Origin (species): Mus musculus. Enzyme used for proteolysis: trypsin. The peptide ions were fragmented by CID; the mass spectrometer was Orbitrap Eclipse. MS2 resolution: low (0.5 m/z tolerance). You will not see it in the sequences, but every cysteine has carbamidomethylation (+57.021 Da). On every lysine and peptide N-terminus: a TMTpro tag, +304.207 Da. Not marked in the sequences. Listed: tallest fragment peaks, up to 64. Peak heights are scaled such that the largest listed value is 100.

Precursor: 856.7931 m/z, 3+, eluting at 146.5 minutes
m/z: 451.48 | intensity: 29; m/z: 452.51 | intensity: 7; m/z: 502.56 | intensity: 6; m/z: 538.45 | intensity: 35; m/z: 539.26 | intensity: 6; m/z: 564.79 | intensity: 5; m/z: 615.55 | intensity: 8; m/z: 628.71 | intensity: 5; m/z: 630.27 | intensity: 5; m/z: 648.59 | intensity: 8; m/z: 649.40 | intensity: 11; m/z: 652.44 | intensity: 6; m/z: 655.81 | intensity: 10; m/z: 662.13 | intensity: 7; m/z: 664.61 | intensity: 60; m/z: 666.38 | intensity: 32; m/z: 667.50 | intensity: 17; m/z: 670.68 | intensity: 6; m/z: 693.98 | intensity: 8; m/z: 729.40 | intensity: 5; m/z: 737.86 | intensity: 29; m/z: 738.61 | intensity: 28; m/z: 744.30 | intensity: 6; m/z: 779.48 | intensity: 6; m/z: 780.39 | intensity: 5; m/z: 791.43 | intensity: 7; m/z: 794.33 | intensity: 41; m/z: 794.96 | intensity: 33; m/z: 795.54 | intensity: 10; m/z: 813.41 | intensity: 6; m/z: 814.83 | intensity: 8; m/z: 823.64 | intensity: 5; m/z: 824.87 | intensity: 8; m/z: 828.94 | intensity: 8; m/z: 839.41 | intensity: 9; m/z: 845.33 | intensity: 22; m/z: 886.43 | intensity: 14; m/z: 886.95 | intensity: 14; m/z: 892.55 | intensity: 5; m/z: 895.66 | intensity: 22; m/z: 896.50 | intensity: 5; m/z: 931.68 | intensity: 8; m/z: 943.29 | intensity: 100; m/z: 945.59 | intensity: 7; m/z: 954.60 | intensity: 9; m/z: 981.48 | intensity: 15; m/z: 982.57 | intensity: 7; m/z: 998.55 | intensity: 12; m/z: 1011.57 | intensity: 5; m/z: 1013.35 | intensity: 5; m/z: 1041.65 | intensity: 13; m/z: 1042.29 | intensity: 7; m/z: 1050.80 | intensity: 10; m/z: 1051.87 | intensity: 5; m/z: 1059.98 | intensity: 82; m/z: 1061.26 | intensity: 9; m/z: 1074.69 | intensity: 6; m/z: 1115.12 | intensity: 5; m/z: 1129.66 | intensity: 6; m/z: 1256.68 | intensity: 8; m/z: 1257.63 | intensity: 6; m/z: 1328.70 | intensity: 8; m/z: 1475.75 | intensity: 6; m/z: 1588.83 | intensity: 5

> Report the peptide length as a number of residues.
Peptide length = 16 residues.

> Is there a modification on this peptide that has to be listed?
Modifications to report: none.

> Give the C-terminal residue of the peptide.
Lysine, i.e. K.

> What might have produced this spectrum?
FYPTEWQAFIDSLQSK
Confidence: 0.99

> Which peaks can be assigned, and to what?
451.48 y1
538.45 y2
539.26 y2 isotope
615.55 b2
649.40 y3-NH3
655.81 b8-H2O 2+ or b8-NH3 2+
664.61 b8 2+
666.38 y3
667.50 y3 isotope
737.86 b9 2+
779.48 y4
794.33 b10 2+
813.41 b4
886.43 b12-H2O 2+
895.66 b12 2+
943.29 b13-H2O 2+
981.48 y6
982.57 y6 isotope
1050.80 b15-H2O 2+ or y15-NH3 2+
1059.98 b15 2+
1256.68 b7
1257.63 b7 isotope